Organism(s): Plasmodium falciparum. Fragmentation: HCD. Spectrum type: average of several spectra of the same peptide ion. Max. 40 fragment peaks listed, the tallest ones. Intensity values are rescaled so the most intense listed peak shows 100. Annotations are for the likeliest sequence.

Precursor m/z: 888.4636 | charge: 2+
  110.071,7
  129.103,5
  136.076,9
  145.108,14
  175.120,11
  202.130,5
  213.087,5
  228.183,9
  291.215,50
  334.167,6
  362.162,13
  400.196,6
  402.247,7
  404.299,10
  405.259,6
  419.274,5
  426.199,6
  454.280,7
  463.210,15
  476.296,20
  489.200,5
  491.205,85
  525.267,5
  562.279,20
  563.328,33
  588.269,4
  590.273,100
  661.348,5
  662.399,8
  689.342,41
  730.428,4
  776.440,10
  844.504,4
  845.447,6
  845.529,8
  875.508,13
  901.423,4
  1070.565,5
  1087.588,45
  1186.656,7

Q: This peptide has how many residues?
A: The peptide has 14 residues.

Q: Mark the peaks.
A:
ion	m/z
y1	291.215
y2	419.274
y3	476.296
y4	563.328
y5	662.399
y6	776.440
y7	875.508
y9	1087.588
y10	1186.656
b1	202.130
b2	362.162
b3	491.205
b4	590.273
b5	689.342
b7	901.423
y2-NH3	402.247
y9-NH3	1070.565
a2	334.167
a3	463.210
a4	562.279
a5	661.348
internal PD	213.087
internal PDVN	426.199
internal PDVNV	525.267
tag ion	145.108

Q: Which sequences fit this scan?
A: [iTRAQ4plex]-GC[Carbamidomethyl]EVVPDVNVSGQK[iTRAQ4plex]
Conf.: 99%
Next best: none in contention